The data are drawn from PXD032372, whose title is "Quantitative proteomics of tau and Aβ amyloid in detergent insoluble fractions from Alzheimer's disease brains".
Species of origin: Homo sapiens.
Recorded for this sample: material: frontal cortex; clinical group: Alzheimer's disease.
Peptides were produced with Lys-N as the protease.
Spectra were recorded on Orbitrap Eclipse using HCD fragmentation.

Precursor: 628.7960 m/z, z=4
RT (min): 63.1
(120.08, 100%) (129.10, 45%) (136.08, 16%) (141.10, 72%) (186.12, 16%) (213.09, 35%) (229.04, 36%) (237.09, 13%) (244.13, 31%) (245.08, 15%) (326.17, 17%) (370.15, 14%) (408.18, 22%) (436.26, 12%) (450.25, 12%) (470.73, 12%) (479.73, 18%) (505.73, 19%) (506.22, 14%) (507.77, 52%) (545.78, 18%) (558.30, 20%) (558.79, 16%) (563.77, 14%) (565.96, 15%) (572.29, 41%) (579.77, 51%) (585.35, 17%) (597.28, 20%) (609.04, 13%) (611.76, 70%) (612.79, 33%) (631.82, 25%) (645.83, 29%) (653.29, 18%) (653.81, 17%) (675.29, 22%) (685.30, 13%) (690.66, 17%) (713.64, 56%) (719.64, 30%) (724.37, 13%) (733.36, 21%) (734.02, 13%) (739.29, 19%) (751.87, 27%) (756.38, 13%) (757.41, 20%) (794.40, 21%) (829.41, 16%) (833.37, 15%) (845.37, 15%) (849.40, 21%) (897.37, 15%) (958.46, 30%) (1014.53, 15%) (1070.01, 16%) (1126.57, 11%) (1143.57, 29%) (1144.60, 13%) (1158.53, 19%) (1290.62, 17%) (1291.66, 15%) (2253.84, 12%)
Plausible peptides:
- K[Carbamidomethyl]LRFPAEDEFPDLSAHNNHM[Oxidation]A: less likely
- KLRFPAE[Carbamidomethyl]DEFPDLSAHNNHM[Oxidation]A: less likely
- [Carbamidomethyl]-KLRFPAEDEFPDLSAHNNHM[Oxidation]A: less likely
Precursor neutral mass: 2511.155 Da
Marked peaks (first sequence): 120.08 [Imm-F], 141.10 [b(2)-H2O^2], 213.09 [internal PD], 237.09 [y(2)], 245.08 [internal ED], 370.15 [y(6)^2], 408.18 [y(11)^3], 450.25 [b(7)^2], 505.73 [y(9)^2], 507.77 [b(8)^2], 563.77 [b(9)-NH3^2], 572.29 [b(9)^2], 579.77 [y(11)-CH4SO^2], 585.35 [b(4)-NH3], 611.76 [y(11)^2], 612.79 [precursor-CH4SO^4], 645.83 [b(10)^2], 675.29 [y(6)-CH4SO], 685.30 [y(12)^2], 739.29 [y(6)], 751.87 [b(12)^2], 833.37 [y(8)-CH4SO], 897.37 [y(8)], 1014.53 [b(8)], 1070.01 [b(18)^2], 1126.57 [b(9)-NH3], 1143.57 [b(9)], 1158.53 [y(11)-CH4SO], 1290.62 [b(10)]